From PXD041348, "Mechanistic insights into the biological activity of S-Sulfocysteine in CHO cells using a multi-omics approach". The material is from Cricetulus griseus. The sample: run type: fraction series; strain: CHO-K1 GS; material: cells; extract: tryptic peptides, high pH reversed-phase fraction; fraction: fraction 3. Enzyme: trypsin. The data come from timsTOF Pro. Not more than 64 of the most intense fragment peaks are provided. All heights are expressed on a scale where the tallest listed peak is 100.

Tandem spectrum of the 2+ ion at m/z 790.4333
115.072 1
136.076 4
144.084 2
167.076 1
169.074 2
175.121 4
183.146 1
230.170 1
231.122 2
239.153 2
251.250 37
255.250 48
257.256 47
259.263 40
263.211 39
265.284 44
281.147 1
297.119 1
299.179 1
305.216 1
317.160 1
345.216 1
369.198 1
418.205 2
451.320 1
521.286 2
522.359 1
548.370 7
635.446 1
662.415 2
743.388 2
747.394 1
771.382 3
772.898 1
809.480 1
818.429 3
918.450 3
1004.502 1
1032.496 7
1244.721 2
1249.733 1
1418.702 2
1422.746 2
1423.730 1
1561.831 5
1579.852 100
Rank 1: [+304.2071]-TDSYFNPK[+304.2071]
Confidence: probable, 90%
Not ruled out: none close
Elemental formula: C60[13C]14H112N12[15N]4O21 | Calculated mass: 1578.8539 Da | Explained intensity: 31% | Observed mass: 1578.852 Da | Residues whose order the peaks leave open: T1-D2, S3-Y4
Marked peaks:
115.072 1 none
136.076 4 immonium Y
144.084 2 none
167.076 1 none
169.074 2 none
175.121 4 none
183.146 1 none
230.170 1 none
231.122 2 none
239.153 2 none
251.250 37 none
255.250 48 none
257.256 47 none
259.263 40 none
263.211 39 none
265.284 44 none
281.147 1 none
297.119 1 none
299.179 1 none
305.216 1 tag ion
317.160 1 none
345.216 1 none
369.198 1 none
418.205 2 none
451.320 1 y1
521.286 2 b2
522.359 1 none
548.370 7 y2
635.446 1 none
662.415 2 y3
743.388 2 a4
747.394 1 none
771.382 3 b4
772.898 1 none
809.480 1 y4
818.429 3 none
918.450 3 b5
1004.502 1 a6
1032.496 7 b6
1244.721 2 none
1249.733 1 none
1418.702 2 none
1422.746 2 none
1423.730 1 none
1561.831 5 none
1579.852 100 precursor